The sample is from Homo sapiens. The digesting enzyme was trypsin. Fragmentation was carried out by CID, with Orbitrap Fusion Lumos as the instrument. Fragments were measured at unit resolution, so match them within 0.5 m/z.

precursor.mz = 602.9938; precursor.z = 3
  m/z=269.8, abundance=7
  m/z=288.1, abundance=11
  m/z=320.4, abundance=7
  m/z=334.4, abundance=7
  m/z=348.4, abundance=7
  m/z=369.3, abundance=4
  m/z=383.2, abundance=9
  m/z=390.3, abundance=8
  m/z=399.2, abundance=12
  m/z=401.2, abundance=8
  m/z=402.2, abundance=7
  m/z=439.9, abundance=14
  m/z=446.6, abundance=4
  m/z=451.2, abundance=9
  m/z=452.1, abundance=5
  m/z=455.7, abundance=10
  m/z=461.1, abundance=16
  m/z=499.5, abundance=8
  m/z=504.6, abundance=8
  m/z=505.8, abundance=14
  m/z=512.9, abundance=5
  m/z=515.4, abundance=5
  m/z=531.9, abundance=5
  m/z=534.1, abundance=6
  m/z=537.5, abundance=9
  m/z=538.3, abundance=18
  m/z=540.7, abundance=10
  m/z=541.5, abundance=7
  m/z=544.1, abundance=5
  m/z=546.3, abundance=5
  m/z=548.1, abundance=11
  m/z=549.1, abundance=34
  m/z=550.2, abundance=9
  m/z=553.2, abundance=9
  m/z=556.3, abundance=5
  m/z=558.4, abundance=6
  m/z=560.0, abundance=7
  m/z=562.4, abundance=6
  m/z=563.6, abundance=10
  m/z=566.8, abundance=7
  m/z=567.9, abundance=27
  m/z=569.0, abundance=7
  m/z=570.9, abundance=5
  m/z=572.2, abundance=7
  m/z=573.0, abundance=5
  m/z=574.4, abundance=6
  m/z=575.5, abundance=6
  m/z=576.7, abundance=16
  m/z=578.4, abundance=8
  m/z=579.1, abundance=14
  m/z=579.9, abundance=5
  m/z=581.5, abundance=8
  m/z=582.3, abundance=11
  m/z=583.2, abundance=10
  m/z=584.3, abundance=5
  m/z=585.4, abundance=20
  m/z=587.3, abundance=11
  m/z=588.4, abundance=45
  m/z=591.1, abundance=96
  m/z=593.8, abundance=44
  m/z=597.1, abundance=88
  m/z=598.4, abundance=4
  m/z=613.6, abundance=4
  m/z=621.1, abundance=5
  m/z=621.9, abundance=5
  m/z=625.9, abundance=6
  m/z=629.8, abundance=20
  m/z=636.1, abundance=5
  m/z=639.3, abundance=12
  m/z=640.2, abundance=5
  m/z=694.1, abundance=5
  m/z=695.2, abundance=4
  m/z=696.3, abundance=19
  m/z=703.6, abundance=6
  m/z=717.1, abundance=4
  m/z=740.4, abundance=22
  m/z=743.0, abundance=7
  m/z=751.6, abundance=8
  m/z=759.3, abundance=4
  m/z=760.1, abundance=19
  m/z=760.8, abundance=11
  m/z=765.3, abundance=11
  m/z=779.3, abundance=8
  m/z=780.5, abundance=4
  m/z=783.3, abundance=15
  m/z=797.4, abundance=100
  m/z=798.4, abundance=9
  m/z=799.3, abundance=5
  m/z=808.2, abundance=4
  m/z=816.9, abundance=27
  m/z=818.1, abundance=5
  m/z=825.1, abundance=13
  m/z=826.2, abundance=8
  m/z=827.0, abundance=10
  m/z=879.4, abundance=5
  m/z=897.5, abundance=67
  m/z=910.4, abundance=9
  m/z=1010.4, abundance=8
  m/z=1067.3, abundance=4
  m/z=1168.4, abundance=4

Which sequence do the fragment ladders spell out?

The precursor at m/z 602.9938 with charge 3+ has a neutral mass of 1805.960 Da.

y series, read from the C-terminus, starting from water plus a proton (19.018):
y2 288.1: +269.1 = a gap consistent with L/I + R
y3 401.2: +113.1 = L/I
y4 538.3: +137.1 = H
y5 639.3: +101.0 = T
y6 740.4: +101.1 = T
y7 797.4: +57.0 = G
y8 910.4: +113.0 = L/I
The gap from the last y ion to the whole peptide (MH+) is 896.6, which corresponds to a gap consistent with C(+57.02) + K(+304.21), after taking off the terminal +304.21

b series read N-terminus first; origin at a proton (1.007):
b2 549.1: +548.1 = a gap consistent with D + E, or F + P, or L/I + M, or M(+15.99) + P, after taking off the terminal +304.21
b3 696.3: +147.2 = F
b4 783.3: +87.0 = S
b5 897.5: +114.2 = N
b6 1010.4: +112.9 = L/I
b8 1168.4: +158.0 = a gap consistent with A + S, or G + T

Putting the steps together: <548.1>FSNLGTTHL<269.1>. This is not a full sequence. I and L are not distinguished.

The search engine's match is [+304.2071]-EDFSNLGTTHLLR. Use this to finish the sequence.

[+304.2071]-ED weighs 548.277, for the gap of 548.1.
LR weighs 269.185, for the gap of 269.1.
The whole peptide comes to 1805.960 Da, against 1805.960 measured.

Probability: 99%
Labelled peaks: 288.1 -> y2, 383.2 -> y3-H2O, 399.2 -> y7²⁺, 401.2 -> y3, 455.7 -> y8²⁺, 505.8 -> b6²⁺, 512.9 -> y9²⁺, 538.3 -> y4, 549.1 -> b2, 550.2 -> b2 M+1, 556.3 -> y10²⁺, 597.1 -> precursor-H2O³⁺, 629.8 -> y11²⁺, 639.3 -> y5, 640.2 -> y5 M+1, 696.3 -> b3, 740.4 -> y6, 760.8 -> b11²⁺, 765.3 -> b4-H2O, 783.3 -> b4, 797.4 -> y7, 798.4 -> y7 M+1, 816.9 -> b12²⁺, 897.5 -> b5, 910.4 -> y8, 1010.4 -> b6, 1168.4 -> b8